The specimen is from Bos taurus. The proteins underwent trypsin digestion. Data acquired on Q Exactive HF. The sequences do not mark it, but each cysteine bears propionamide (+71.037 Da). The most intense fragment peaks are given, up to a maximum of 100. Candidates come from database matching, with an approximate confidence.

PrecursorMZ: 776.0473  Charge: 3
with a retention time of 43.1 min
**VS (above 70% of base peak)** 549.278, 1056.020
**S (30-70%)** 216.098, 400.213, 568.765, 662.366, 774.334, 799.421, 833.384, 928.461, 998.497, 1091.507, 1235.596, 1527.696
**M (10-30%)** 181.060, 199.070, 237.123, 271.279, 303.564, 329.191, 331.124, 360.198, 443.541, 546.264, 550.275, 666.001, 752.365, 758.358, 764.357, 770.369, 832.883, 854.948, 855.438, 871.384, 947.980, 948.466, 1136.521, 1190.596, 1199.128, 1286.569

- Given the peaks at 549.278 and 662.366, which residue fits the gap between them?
  The separation is 113.088, consistent with leucine or isoleucine (L/I) at residue mass 113.084.

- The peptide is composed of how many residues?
  Peptide length = 21 residues.

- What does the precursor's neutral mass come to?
  2325.120 Da, where the mass equals 3 times (m/z − 1.00728).

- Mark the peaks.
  [(199.070, "b2-NH3"), (216.098, "b2"), (329.191, "y3"), (331.124, "b3"), (400.213, "y7 2+"), (546.264, "y9 2+"), (549.278, "y5"), (568.765, "b11 2+"), (662.366, "y6"), (666.001, "y18 3+"), (764.357, "b14 2+"), (770.369, "p-NH3 3+"), (774.334, "b7"), (799.421, "y7"), (832.883, "b15 2+"), (833.384, "b15 2+ 13C"), (854.948, "y15 2+"), (871.384, "b8"), (928.461, "y8"), (947.980, "y17 2+"), (998.497, "y18 2+"), (1056.020, "y19 2+"), (1091.507, "y9"), (1136.521, "b11"), (1190.596, "y10"), (1235.596, "b12"), (1527.696, "b14")]

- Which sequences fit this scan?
  SQDTADRPPPAVYEHLGYGPR
Reliability: almost certain, 99%
Other candidates: nothing close